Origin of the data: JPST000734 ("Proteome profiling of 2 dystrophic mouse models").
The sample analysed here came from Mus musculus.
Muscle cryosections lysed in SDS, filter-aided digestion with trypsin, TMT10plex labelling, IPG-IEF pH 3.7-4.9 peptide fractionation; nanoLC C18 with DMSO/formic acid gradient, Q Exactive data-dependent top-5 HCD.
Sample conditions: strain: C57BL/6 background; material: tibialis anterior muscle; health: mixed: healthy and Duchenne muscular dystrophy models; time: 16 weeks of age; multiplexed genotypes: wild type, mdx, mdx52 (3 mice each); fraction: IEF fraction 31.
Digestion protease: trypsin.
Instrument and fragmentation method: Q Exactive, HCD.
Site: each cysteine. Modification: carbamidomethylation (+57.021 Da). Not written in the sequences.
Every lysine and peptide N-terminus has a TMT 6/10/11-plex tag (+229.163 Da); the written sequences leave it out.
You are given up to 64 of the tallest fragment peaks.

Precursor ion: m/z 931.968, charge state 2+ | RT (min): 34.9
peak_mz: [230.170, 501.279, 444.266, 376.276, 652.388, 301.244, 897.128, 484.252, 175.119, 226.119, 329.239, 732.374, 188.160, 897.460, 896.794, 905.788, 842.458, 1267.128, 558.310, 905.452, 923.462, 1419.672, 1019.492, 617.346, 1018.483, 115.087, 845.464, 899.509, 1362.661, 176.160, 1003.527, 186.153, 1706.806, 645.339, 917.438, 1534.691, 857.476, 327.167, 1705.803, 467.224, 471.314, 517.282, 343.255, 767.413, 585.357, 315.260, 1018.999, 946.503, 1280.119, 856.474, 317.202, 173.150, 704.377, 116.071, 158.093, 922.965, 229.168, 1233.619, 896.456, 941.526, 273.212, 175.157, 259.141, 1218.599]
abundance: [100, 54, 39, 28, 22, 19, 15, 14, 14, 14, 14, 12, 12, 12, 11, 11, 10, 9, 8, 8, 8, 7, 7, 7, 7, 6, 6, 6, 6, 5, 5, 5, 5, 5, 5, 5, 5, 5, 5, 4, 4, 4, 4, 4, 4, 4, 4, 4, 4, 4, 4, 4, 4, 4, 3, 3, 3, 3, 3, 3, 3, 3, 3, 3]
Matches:
- VDNSSLTGE(me)SEPQTR (80%)
- VDNSSLTGESE(me)PQTR (10%)
The peaks do not settle the modification site.
Matched peaks, assuming the first: 158.093 -> y1-NH3+ | 175.119 -> y1+ | 230.170 -> whole tag | 259.141 -> y2-NH3+ | 301.244 -> a1+ | 327.167 -> int(PQT) | 329.239 -> b1+ | 444.266 -> b2+ | 484.252 -> y4-NH3+ | 501.279 -> y4+ | 558.310 -> b3+ | 617.346 -> a4+ | 645.339 -> b4+ | 704.377 -> a5+ | 732.374 -> b5+ | 845.464 -> b6+ | 917.438 -> y8+ | 922.965 -> precursor-H2O++ | 923.462 -> precursor-NH3++ | 946.503 -> b7+ | 1003.527 -> b8+ | 1018.483 -> y9+ | 1019.492 -> y9+ 13C | 1218.599 -> y11+ | 1233.619 -> b10+ | 1362.661 -> b11+ | 1419.672 -> y13+ | 1534.691 -> y14+